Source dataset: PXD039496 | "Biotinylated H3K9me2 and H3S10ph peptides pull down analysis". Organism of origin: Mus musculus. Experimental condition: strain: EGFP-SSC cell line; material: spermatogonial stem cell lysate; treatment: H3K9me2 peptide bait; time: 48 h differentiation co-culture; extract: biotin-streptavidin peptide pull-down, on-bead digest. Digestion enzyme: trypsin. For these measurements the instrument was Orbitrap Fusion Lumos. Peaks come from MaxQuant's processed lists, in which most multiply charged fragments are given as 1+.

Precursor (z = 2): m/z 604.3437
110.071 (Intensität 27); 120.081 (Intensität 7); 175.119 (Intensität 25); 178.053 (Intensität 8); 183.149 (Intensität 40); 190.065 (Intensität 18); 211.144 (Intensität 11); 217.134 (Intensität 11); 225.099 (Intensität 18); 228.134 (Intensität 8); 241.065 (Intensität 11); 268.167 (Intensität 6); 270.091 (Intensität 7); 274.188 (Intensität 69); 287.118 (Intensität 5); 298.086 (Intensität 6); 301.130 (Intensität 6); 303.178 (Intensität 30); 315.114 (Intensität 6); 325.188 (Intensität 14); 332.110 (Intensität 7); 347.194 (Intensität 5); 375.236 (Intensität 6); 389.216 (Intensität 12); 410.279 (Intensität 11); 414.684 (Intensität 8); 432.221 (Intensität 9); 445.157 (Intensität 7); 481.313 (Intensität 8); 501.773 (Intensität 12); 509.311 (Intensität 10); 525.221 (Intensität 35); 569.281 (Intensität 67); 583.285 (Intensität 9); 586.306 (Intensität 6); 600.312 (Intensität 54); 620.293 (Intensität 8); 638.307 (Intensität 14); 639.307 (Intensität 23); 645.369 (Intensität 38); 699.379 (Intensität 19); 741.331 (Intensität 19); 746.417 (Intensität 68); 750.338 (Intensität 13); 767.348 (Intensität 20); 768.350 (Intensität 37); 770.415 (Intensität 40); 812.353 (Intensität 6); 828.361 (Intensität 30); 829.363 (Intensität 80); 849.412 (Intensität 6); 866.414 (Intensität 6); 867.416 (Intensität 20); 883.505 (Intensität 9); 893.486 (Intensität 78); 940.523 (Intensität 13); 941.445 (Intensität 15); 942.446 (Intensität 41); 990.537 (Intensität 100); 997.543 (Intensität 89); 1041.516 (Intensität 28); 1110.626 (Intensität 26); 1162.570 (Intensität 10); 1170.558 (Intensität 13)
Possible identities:
* PLGGLAVPAEQR (0.99)
Theoretical neutral mass: 1206.6721 Da; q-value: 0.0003; Source protein: Terminal nucleotidyltransferase 4B (Tent4b, Q68ED3); Location: 8-19; Neutral mass: 1206.673 Da; Stretches of unproven order: P8-A9
Marked peaks:
110.071 (Intensität 27) (unknown); 120.081 (Intensität 7) (unknown); 175.119 (Intensität 25) (y1); 178.053 (Intensität 8) (unknown); 183.149 (Intensität 40) (a2); 190.065 (Intensität 18) (unknown); 211.144 (Intensität 11) (b2); 217.134 (Intensität 11) (unknown); 225.099 (Intensität 18) (unknown); 228.134 (Intensität 8) (LGG internal); 241.065 (Intensität 11) (unknown); 268.167 (Intensität 6) (b3); 270.091 (Intensität 7) (unknown); 274.188 (Intensität 69) (unknown); 287.118 (Intensität 5) (unknown); 298.086 (Intensität 6) (unknown); 301.130 (Intensität 6) (unknown); 303.178 (Intensität 30) (y2); 315.114 (Intensität 6) (unknown); 325.188 (Intensität 14) (b4); 332.110 (Intensität 7) (unknown); 347.194 (Intensität 5) (unknown); 375.236 (Intensität 6) (unknown); 389.216 (Intensität 12) (unknown); 410.279 (Intensität 11) (unknown); 414.684 (Intensität 8) (unknown); 432.221 (Intensität 9) (y3); 445.157 (Intensität 7) (unknown); 481.313 (Intensität 8) (a6); 501.773 (Intensität 12) (unknown); 509.311 (Intensität 10) (b6); 525.221 (Intensität 35) (unknown); 569.281 (Intensität 67) (unknown); 583.285 (Intensität 9) (y5-NH3); 586.306 (Intensität 6) (unknown); 600.312 (Intensität 54) (y5); 620.293 (Intensität 8) (unknown); 638.307 (Intensität 14) (unknown); 639.307 (Intensität 23) (unknown); 645.369 (Intensität 38) (unknown); 699.379 (Intensität 19) (y6); 741.331 (Intensität 19) (unknown); 746.417 (Intensität 68) (unknown); 750.338 (Intensität 13) (unknown); 767.348 (Intensität 20) (unknown); 768.350 (Intensität 37) (unknown); 770.415 (Intensität 40) (y7); 812.353 (Intensität 6) (unknown); 828.361 (Intensität 30) (unknown); 829.363 (Intensität 80) (unknown); 849.412 (Intensität 6) (unknown); 866.414 (Intensität 6) (unknown); 867.416 (Intensität 20) (unknown); 883.505 (Intensität 9) (y8); 893.486 (Intensität 78) (unknown); 940.523 (Intensität 13) (y9); 941.445 (Intensität 15) (unknown); 942.446 (Intensität 41) (unknown); 990.537 (Intensität 100) (unknown); 997.543 (Intensität 89) (y10); 1041.516 (Intensität 28) (unknown); 1110.626 (Intensität 26) (y11); 1162.570 (Intensität 10) (unknown); 1170.558 (Intensität 13) (unknown)